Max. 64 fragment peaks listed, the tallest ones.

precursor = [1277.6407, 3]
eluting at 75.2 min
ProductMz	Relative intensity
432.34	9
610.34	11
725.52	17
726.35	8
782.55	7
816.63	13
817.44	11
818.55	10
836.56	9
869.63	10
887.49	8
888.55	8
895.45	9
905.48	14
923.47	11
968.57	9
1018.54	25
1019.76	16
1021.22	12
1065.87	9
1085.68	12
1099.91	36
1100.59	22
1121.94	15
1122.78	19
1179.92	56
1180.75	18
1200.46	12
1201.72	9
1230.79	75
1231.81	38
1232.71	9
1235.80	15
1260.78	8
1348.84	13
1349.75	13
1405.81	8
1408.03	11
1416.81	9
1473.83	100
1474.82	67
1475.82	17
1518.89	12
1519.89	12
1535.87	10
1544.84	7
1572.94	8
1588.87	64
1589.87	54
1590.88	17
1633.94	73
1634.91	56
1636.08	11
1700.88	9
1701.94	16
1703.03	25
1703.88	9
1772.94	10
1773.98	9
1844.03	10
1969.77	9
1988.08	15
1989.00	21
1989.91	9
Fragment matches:
1473.83,y14
1230.79,y11
1633.94,b15
1474.82,y14 13C
1588.87,y15
1179.92,b23++
1634.91,b15 13C
1589.87,y15 13C
1231.81,y11 13C
1099.91,y22++
1018.54,y9 or b31-H2O+++
1701.94,y16
1988.08,y20 or b19
1235.80,b11
905.48,y8
1348.84,b12
1021.22,b20-H2O++
1519.89,b14 13C
1518.89,b14
869.63,b8-H2O
1844.03,y18 or b17
818.55,y7
1535.87,b31++
1772.94,y17
1416.81,y13
432.34,y3
1773.98,y17 13C
1065.87,b21++
1405.81,b13
Proposed sequence: SDAKKDEISFNLGIDPIGSAAIN[+0.9840]GGEPDLSGLSEWVK (confidence 0.95)
Mods: deamidation on N23
Molecular formula: C168H264N42O60
Precursor mass error: +2.7 ppm
Matched intensity: 66%
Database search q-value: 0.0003
Order taken from the database: S1-N11, P16-A20, G25-E26, P27-L29, L32-E34, W35-K37

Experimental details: Sample source (organism): Cutibacterium granulosum DSM 20700. The protein sample was treated with trypsin for digestion. Instrument: Orbitrap Fusion Lumos (fragmentation by CID). Expect fragment mass errors of up to 0.5 m/z.